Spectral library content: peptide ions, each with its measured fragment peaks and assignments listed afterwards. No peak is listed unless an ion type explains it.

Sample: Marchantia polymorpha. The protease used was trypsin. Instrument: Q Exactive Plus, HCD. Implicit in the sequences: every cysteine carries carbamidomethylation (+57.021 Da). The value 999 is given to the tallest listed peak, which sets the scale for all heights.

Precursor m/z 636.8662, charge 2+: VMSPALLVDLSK
104.053 : 96 "M immonium"
129.102 : 242 "y1-H2O+"
147.112 : 203 "y1+"
203.121 : 999 "a2+"
231.115 : 625 "b2+"
238.118 : 162 "internal SPA-H2O"
256.128 : 191 "internal SPA"
282.179 : 122 "internal PAL"
318.147 : 443 "b3+"
369.214 : 124 "internal SPAL"
395.264 : 93 "internal PALL"
462.254 : 173 "y4+"
478.292 : 589 "y9++"
512.806 : 114 "y10-H2O++"
521.808 : 107 "y10++"
561.324 : 233 "y5+"
609.358 : 94 "internal PALLVD"
674.406 : 411 "y6+"
787.492 : 361 "y7+"
858.528 : 303 "y8+"
955.580 : 598 "y9+"
1042.611 : 711 "y10+"
1173.660 : 112 "y11+"
Est. probability: 0.99

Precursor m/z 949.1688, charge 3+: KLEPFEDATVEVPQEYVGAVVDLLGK
102.055 : 124 "E immonium"
129.101 : 153 "y1-H2O+"
136.075 : 69 "Y immonium"
147.112 : 53 "y1+"
198.122 : 94 "internal PQ-CO"
201.122 : 74 "internal TV"
204.133 : 299 "y2+"
226.117 : 683 "internal PQ"
229.117 : 128 "internal VE"
258.107 : 56 "internal QE"
317.216 : 170 "y3+"
355.158 : 885 "internal PQE"
371.226 : 163 "b3+"
374.168 : 81 "internal EPF"
430.299 : 137 "y4+"
489.192 : 75 "internal PFED"
507.247 : 114 "b9-H2O++"
516.248 : 78 "b9++"
518.220 : 328 "internal PQEY"
545.326 : 162 "y5+"
556.781 : 199 "b10-H2O++"
560.230 : 55 "internal PFEDA"
565.786 : 62 "b10++"
617.288 : 232 "internal PQEYV"
630.306 : 179 "b11++"
644.392 : 201 "y6+"
679.839 : 63 "b12++"
686.872 : 55 "y13-H2O++"
735.892 : 188 "y14-NH3++"
743.460 : 173 "y7+"
793.936 : 80 "y15++"
814.497 : 153 "y8+"
856.915 : 70 "b15++"
859.411 : 77 "b7+"
871.518 : 962 "y9+"
930.445 : 99 "b8+"
970.588 : 388 "y10+"
1013.486 : 172 "b9-H2O+"
1031.495 : 224 "b9+"
1112.555 : 57 "b10-H2O+"
1130.564 : 253 "b10+"
1133.648 : 344 "y11+"
1241.597 : 71 "b11-H2O+"
1259.605 : 587 "b11+"
1262.689 : 298 "y12+"
1330.677 : 73 "a12+"
1340.664 : 146 "b12-H2O+"
1358.674 : 999 "b12+"
1390.744 : 57 "y13+"
1487.799 : 662 "y14+"
Est. probability: 0.99

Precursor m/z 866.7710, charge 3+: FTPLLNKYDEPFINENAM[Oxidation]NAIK
102.055 : 83 "E immonium"
120.081 : 609 "F immonium"
129.102 : 296 "y1-H2O+"
130.086 : 184 "y1-NH3+"
136.075 : 142 "Y immonium"
147.112 : 368 "y1+"
183.148 : 393 "internal PL-CO"
211.143 : 337 "internal PL"
217.133 : 223 "internal PF-CO"
221.128 : 873 "a2+"
227.101 : 94 "internal EP"
228.133 : 83 "internal LN"
244.090 : 96 "internal NE"
245.128 : 311 "internal PF"
249.122 : 553 "b2+"
260.196 : 132 "y2+"
324.226 : 110 "internal PLL"
328.164 : 83 "b3-H2O+"
358.211 : 83 "internal PFI"
438.268 : 129 "internal PLLN"
445.275 : 131 "y4+"
487.251 : 84 "internal EPFI"
566.368 : 109 "internal PLLNK"
592.312 : 185 "y5+"
659.832 : 115 "b11++"
663.345 : 212 "y6+"
689.343 : 263 "y12++"
713.394 : 119 "y7-CH4SO+"
777.390 : 442 "y7+"
906.431 : 360 "y8+"
956.473 : 393 "y9-CH4SO+"
1003.450 : 159 "y9-NH3+"
1013.971 : 87 "y17++"
1020.473 : 999 "y9+"
1133.556 : 282 "y10+"
1143.589 : 156 "y20-CH4SO++"
1175.585 : 383 "y20++"
1221.618 : 282 "b10+"
1377.682 : 151 "y12+"
Est. probability: 0.99

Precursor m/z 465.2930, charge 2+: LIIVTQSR
175.119 : 103 "y1+"
183.113 : 12 "internal VT-H2O"
185.164 : 114 "internal IV-CO"
199.180 : 752 "a2+"
201.124 : 18 "internal VT"
213.159 : 61 "internal IV"
227.175 : 385 "b2+"
230.113 : 17 "internal TQ"
245.124 : 19 "y2-NH3+"
262.150 : 21 "y2+"
340.259 : 50 "b3+"
343.202 : 36 "y6-H2O++"
390.210 : 41 "y3+"
491.256 : 333 "y4+"
572.316 : 15 "y5-H2O+"
590.324 : 412 "y5+"
685.396 : 19 "y6-H2O+"
686.386 : 15 "y6-NH3+"
703.408 : 999 "y6+"
816.497 : 52 "y7+"
Est. probability: 0.99

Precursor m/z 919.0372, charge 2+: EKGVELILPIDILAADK
129.102 : 401 "y1-H2O+"
130.086 : 46 "y1-NH3+"
147.112 : 104 "y1+"
157.097 : 57 "internal GV"
240.133 : 495 "b2-H2O+"
258.144 : 190 "b2+"
262.139 : 119 "y2+"
286.139 : 82 "internal GVE"
297.155 : 53 "b3-H2O+"
315.165 : 107 "b3+"
326.170 : 73 "internal PID"
333.175 : 125 "y3+"
386.239 : 113 "a4+"
396.223 : 152 "b4-H2O+"
399.222 : 135 "internal GVEL"
404.213 : 191 "y4+"
414.234 : 169 "b4+"
439.251 : 76 "internal LPID"
517.296 : 122 "y5+"
525.265 : 122 "b5-H2O+"
543.277 : 128 "b5+"
552.336 : 75 "internal PIDIL"
623.375 : 64 "internal PIDILA"
630.379 : 131 "y6+"
638.349 : 171 "b6-H2O+"
656.359 : 192 "b6+"
741.449 : 48 "a7+"
745.410 : 63 "y7+"
751.433 : 218 "b7-H2O+"
769.443 : 268 "b7+"
854.521 : 94 "y16++"
864.517 : 107 "b8-H2O+"
882.526 : 297 "b8+"
910.028 : 170 "prec-H2O++"
910.530 : 230 "prec-NH3++"
955.542 : 999 "y9+"
1068.626 : 693 "y10+"
1181.712 : 380 "y11+"
1207.692 : 43 "b11+"
1294.795 : 226 "y12+"
1423.838 : 293 "y13+"
1579.925 : 186 "y15+"
Est. probability: 0.99